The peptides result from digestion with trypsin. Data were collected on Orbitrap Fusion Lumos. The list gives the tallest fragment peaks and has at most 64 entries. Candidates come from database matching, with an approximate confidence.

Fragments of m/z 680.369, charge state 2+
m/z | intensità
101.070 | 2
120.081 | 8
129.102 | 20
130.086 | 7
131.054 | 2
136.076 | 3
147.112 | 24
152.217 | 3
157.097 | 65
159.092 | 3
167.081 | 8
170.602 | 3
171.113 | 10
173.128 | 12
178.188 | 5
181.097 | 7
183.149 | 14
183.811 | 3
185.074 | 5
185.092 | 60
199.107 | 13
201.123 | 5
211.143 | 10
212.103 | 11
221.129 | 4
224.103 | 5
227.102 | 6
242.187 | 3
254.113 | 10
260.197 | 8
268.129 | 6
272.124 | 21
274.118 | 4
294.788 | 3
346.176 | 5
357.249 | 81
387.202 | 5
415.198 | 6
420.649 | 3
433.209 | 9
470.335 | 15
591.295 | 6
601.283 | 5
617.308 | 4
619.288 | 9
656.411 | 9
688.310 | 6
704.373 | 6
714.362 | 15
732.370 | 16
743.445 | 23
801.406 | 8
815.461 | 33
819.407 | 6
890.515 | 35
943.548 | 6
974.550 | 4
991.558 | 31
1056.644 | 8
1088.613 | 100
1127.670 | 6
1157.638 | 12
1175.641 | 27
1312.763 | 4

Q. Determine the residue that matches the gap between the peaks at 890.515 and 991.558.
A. It works out to 101.043, which fits threonine (T) (residue mass 101.048).

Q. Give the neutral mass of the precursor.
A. Evaluating 2 × (m/z − 1.00728) gives 1358.723 Da.

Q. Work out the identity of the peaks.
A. 147.112 = y1, 260.197 = y2, 357.249 = y3, 470.335 = y4, 656.411 = y5, 743.445 = y6, 890.515 = y7, 991.558 = y8, 1088.613 = y9, 1175.641 = y10, 185.092 = b2, 272.124 = b3, 129.102 = y1-H2O, 130.086 = y1-NH3, 242.187 = y2-H2O, 1157.638 = y10-H2O, 167.081 = b2-H2O, 254.113 = b3-H2O, 157.097 = a2, 171.113 = int PT-CO, 181.097 = int PT-H2O, 183.149 = int LP-CO, 199.107 = int PT, 211.143 = int LP, 274.118 = int SW, 346.176 = int PTF, 387.202 = int SWL, 433.209 = int SPTF, 619.288 = int PTFSW, 732.370 = int PTFSWL, 120.081 = F immonium, 159.092 = W immonium

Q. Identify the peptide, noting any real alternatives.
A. SPSPTFSWLPLK
Confidence: almost certain
Other candidates: nothing close

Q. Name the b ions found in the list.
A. b2 and b3.

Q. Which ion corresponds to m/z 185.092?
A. m/z: 185.092 | Ion: b2 | Description: the first 2 residues (SP), charge 1+

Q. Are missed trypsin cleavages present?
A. No, none.

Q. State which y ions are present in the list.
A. y1, y2, y3, y4, y5, y6, y7, y8, y9 and y10.